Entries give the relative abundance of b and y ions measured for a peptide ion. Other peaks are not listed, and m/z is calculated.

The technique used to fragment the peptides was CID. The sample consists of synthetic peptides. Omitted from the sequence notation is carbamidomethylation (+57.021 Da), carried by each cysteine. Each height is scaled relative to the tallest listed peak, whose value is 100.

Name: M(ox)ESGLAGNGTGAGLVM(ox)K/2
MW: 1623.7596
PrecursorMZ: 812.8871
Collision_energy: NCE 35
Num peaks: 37
277.085 7 b_2+
294.148 10 y_2+
364.117 4 b_3+
393.217 13 y_3+
421.139 3 b_4+
425.229 2 y_9++
482.250 1 y_10++
506.301 15 y_4+
510.761 1 y_11++
534.223 15 b_5+
546.279 2 y_12++
563.322 31 y_5+
602.821 1 y_13++
605.260 25 b_6+
631.332 2 y_14++
634.359 10 y_6+
662.281 5 b_7+
674.848 14 y_15++
691.381 30 y_7+
776.324 12 b_8+
792.428 11 y_8+
833.346 3 b_9+
849.450 37 y_9+
934.393 6 b_10+
963.493 19 y_10+
991.415 2 b_11+
1020.514 100 y_11+
1062.452 7 b_12+
1091.551 73 y_12+
1119.474 2 b_13+
1204.635 8 y_13+
1232.558 6 b_14+
1261.657 19 y_14+
1331.626 11 b_15+
1348.689 14 y_15+
1477.732 1 y_16+
1478.661 5 b_16+

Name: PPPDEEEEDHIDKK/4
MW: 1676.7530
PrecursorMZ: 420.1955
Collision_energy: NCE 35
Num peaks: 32
138.108 1 y_2++
147.113 2 y_1+
168.444 1 y_4+++
195.113 1 b_2+
214.131 1 y_5+++
252.163 1 y_4++
252.473 1 y_6+++
275.208 5 y_2+
292.166 2 b_3+
320.692 2 y_5++
338.501 6 y_8+++
378.206 6 y_6++
381.516 8 y_9+++
390.235 1 y_3+
407.193 60 b_4+
442.727 32 y_7++
507.249 100 y_8++
511.223 1 b_13+++
527.574 1 y_13+++
536.235 27 b_5+
571.770 31 y_9++
588.228 1 b_10++
636.291 1 y_10++
640.378 1 y_5+
665.278 5 b_6+
693.805 1 y_11++
702.284 1 b_12++
742.331 1 y_12++
755.405 1 y_6+
766.331 1 b_13++
794.320 1 b_7+
923.363 1 b_8+

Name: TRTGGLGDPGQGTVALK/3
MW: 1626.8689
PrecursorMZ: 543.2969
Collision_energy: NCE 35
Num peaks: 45
180.106 1 b_3++
208.616 1 b_4++
258.156 1 b_2+
260.197 1 y_2+
266.179 1 y_5++
293.669 1 b_6++
294.689 1 y_6++
322.180 1 b_7++
331.234 2 y_3+
358.719 2 y_7++
379.693 9 b_8++
387.229 1 y_8++
416.225 1 b_4+
428.220 4 b_9++
430.302 1 y_4+
435.756 100 y_9++
456.730 6 b_10++
473.247 1 b_5+
493.269 5 y_10++
520.760 25 b_11++
521.780 3 y_11++
531.350 3 y_5+
549.270 1 b_12++
578.322 1 y_12++
586.331 4 b_6+
588.372 18 y_6+
599.794 2 b_13++
606.833 1 y_13++
635.344 1 y_14++
643.352 3 b_7+
649.328 1 b_14++
684.847 4 b_15++
685.867 2 y_15++
716.430 4 y_7+
741.389 9 b_16++
758.379 45 b_8+
763.918 1 y_16++
773.452 5 y_8+
855.432 1 b_9+
870.504 9 y_9+
912.453 1 b_10+
985.531 1 y_10+
1040.512 1 b_11+
1042.553 1 y_11+
1198.581 1 b_13+

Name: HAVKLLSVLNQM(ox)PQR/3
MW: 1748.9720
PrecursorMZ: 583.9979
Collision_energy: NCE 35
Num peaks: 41
175.119 5 y_1+
209.103 13 b_2+
274.136 2 y_4++
275.179 3 b_5++
303.178 4 y_2+
308.172 6 b_3+
331.721 10 b_6++
338.166 4 y_5++
375.237 4 b_7++
395.187 10 y_6++
400.230 75 y_3+
424.771 20 b_8++
436.267 4 b_4+
451.729 17 y_7++
481.313 26 b_9++
501.263 7 y_8++
538.335 16 b_10++
547.266 43 y_4+
549.351 10 b_5+
601.322 5 y_10++
602.364 21 b_11++
662.435 12 b_6+
675.324 60 y_5+
675.882 60 b_12++
721.911 5 y_12++
724.408 3 b_13++
749.467 7 b_7+
771.445 42 y_13++
788.437 13 b_14++
789.367 100 y_6+
806.964 19 y_14++
848.535 15 b_8+
902.451 40 y_7+
961.619 10 b_9+
1001.520 7 y_8+
1075.662 2 b_10+
1088.552 5 y_9+
1201.636 1 y_10+
1203.721 1 b_11+
1314.720 1 y_11+
1350.756 1 b_12+

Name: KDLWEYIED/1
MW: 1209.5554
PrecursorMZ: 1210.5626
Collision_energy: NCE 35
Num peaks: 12
357.213 1 b_3+
376.171 1 y_3+
539.235 1 y_4+
543.293 6 b_4+
668.277 1 y_5+
672.335 18 b_5+
835.398 37 b_6+
854.357 2 y_6+
948.483 100 b_7+
967.441 3 y_7+
1077.525 75 b_8+
1082.468 1 y_8+

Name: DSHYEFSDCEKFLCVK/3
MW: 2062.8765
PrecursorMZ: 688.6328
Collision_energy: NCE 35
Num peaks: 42
246.181 2 y_2+
252.098 1 b_4++
260.152 1 y_4++
316.619 1 b_5++
340.125 8 b_3+
390.153 1 b_6++
397.733 2 y_6++
406.212 5 y_3+
433.669 1 b_7++
462.255 1 y_7++
491.183 1 b_8++
503.188 6 b_4+
519.296 5 y_4+
542.270 22 y_8++
571.198 1 b_9++
599.783 3 y_9++
632.231 12 b_5+
635.719 1 b_10++
643.299 13 y_10++
666.364 20 y_5+
699.767 1 b_11++
716.834 22 y_11++
773.301 5 b_12++
779.299 7 b_6+
781.355 37 y_12++
794.459 6 y_6+
829.843 3 b_13++
862.887 100 y_13++
866.332 3 b_7+
909.859 3 b_14++
923.502 2 y_7+
931.416 8 y_14++
959.393 2 b_15++
981.358 7 b_8+
1083.533 2 y_8+
1141.389 1 b_9+
1198.559 1 y_9+
1270.432 5 b_10+
1285.592 1 y_10+
1398.527 1 b_11+
1432.660 1 y_11+
1561.703 1 y_12+